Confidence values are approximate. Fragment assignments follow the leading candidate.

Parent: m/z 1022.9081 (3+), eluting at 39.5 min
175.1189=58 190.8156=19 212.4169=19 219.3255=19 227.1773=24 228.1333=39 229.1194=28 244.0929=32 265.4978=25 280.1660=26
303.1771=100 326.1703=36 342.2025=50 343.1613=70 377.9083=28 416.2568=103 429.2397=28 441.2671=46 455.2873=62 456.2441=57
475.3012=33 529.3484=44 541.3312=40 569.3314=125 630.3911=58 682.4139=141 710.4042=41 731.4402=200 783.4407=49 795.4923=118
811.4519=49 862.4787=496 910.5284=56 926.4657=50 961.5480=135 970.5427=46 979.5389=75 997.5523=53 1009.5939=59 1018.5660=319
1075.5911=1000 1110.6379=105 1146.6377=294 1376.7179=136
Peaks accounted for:
175.12	y1 +R
303.18	y2 +Q
416.26	y3 +I
529.35	y4 +L
630.39	y5 +T
731.44	y6 +T
862.48	y7 +M
961.55	y8 +V
1018.57	y9 +G
1075.59	y10 +G
1146.64	y11 +A
1376.72	y13 +ET
228.13	b2 +VQ
343.16	b3 +D
456.24	b4 +L
569.33	b5 +L
682.41	b6 +L
795.49	b7 +L
910.53	b8 +D
1009.59	b9 +V
1110.64	b10 +T
541.33	a5
227.18	int LL
229.12	int DL
244.09	int QD
342.20	int DLL
441.27	int LLDV
455.29	int DLLL
Rank 1: VQDLLLLDVTPLSLGLETAGGVMTTLIQR
Match probability: 99%
Monoisotopic mass: 3065.7046 Da | Precursor mass error: -0.7 ppm | Explained intensity: 87% | Bonds covered: 21 of 28 | Protein: Heat shock 70 kDa protein 2 (HSP70-2, P22954) | Location: 394-422 | Observed mass: 3065.702 Da

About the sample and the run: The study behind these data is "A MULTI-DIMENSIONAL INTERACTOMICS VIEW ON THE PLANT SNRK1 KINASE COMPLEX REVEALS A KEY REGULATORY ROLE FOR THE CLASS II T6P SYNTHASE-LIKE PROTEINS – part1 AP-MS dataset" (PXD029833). The sample originates from Arabidopsis thaliana. The protein sample was treated with trypsin for digestion.